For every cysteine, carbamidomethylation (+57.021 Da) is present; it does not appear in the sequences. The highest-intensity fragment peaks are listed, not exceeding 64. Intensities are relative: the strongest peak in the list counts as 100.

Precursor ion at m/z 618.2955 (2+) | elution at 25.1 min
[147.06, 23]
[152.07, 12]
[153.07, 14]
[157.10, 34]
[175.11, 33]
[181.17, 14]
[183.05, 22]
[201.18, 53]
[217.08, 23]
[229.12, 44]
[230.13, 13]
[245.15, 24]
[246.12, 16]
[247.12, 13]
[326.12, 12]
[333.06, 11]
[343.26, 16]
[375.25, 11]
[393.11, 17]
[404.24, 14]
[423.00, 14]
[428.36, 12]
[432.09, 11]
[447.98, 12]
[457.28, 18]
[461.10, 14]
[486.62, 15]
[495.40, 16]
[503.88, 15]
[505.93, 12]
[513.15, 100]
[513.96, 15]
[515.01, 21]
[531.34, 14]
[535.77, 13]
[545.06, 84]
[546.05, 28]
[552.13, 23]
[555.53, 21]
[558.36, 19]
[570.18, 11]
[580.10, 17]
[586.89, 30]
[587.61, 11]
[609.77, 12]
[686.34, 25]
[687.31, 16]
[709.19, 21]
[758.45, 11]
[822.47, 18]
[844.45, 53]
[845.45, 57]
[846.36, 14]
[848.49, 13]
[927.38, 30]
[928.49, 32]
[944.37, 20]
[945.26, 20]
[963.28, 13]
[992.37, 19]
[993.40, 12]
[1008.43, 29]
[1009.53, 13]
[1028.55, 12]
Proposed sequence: FPM(+15.99)GTQTNPAR
Estimated confidence: confident, 99%
Other contenders: nothing close
Monoisotopic mass: 1234.5765 Da; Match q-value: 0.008; Taxon: Homo sapiens
Peak annotations:
mz,ion
175.11,y1+
343.26,y3+
457.28,y4+
558.36,y5+
686.34,y6+
844.45,y8+
423.00,y8++
545.06,y10++
245.15,b2+
157.10,y1-H2O+
229.12,y2-NH3+
217.08,a2+

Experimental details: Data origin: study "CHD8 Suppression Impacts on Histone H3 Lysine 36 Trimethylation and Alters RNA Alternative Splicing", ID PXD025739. The material is from Homo sapiens. Sample conditions: strain: iPSC-derived neural progenitor line GM8330-8; material: nuclear fraction; treatment: CHD8 immunoprecipitation (antibody NB100-60418, C-terminal); extract: co-immunoprecipitate, in-gel trypsin digest. Proteolytic enzyme: trypsin. The instrument was Orbitrap Fusion, and the fragmentation method was HCD. Expect fragment mass errors of up to 0.5 m/z.